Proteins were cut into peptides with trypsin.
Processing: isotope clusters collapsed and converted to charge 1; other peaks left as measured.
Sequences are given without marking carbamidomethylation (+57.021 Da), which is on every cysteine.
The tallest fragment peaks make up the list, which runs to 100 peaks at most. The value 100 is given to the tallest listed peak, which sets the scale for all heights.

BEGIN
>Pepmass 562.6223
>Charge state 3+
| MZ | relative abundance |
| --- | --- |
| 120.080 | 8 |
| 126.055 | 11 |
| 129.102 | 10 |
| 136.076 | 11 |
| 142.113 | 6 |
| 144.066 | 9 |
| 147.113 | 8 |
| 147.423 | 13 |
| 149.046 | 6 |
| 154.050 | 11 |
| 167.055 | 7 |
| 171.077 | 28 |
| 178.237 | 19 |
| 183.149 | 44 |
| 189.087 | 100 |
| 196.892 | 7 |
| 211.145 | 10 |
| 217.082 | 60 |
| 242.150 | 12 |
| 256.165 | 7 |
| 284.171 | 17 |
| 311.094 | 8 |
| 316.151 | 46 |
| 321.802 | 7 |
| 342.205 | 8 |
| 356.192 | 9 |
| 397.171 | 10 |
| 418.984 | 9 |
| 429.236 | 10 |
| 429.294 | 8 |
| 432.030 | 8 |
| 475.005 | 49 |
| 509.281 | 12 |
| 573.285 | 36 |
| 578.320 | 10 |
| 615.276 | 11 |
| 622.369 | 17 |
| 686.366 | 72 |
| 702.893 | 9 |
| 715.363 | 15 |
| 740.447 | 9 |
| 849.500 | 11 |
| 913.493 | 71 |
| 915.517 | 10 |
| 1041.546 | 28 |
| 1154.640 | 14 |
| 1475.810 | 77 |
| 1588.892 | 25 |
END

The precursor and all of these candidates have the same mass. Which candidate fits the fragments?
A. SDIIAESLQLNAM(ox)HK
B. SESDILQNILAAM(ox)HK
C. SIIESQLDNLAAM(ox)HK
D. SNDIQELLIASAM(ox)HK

It's B: SESDILQNILAAM(ox)HK.

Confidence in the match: 99%
Peaks accounted for: 147.113 is y1+, 284.171 is y2+, 573.285 is y5+, 686.366 is y6+, 913.493 is y8+, 1041.546 is y9+, 1154.640 is y10+, 217.082 is b2+, 129.102 is y1-H2O+, 509.281 is y5-CH4SO+, 622.369 is y6-CH4SO+, 849.500 is y8-CH4SO+, 189.087 is a2+, 242.150 is LQ internal, 256.165 is LAA internal, 316.151 is SDI internal, 342.205 is DIL internal, 356.192 is LQN internal, 429.236 is SDIL internal